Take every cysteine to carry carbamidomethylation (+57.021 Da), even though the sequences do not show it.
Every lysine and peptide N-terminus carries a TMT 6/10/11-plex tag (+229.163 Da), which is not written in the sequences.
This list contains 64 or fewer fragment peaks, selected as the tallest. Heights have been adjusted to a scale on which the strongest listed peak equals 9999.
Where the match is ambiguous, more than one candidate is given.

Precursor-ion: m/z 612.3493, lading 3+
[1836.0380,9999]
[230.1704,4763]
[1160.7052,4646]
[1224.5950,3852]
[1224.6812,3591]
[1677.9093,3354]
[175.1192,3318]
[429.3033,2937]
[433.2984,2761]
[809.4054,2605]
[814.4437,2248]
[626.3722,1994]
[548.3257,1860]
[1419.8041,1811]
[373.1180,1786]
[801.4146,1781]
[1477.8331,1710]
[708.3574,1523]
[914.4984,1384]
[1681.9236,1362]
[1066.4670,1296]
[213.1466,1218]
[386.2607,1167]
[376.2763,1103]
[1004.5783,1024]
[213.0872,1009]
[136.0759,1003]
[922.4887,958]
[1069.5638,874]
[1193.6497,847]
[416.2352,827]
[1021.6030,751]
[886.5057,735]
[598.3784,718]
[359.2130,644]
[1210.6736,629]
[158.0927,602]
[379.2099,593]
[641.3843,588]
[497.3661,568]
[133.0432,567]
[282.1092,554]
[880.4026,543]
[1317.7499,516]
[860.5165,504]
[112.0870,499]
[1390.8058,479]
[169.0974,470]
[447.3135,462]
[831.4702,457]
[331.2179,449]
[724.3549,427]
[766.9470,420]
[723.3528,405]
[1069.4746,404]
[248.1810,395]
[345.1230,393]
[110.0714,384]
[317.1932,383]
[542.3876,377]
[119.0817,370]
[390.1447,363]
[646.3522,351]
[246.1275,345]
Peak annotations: cleaved tag (230.1704), y1 (175.1192), y8 (814.4437), b4 (626.3722), y14 (1419.8041), b8-NH3 (1004.5783), b2 (416.2352), b8 (1021.6030), a4 (598.3784), b1 (359.2130), y1-NH3 (158.0927), b12 (1317.7499), imm. R-NH3 (112.0870), a1 (331.2179), y6 (646.3522)
Interpretation: EGPLPAARPAGATLER
Conf.: fairly confident
Mods: only the fixed ones
Elemental formula: C77[13C]4H136N23[15N]O24
Monoisotopic mass: 1834.0264 Da
Share of listed intensity explained: 24%
Backbone bonds with an ion: 7 of 15
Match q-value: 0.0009
Precursor neutral mass: 1834.026 Da

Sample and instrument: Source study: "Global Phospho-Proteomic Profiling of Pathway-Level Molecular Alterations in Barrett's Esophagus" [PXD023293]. Material from Homo sapiens was analysed. Sample conditions: material: esophageal biopsy; multiplexed: Barrett's esophagus, paired adjacent normal and non-Barrett's control biopsies. Enzyme: trypsin. Spectrometer: Q Exactive HF-X. The peak lists were processed by MaxQuant, which moves fragments of known charge to their 1+ m/z.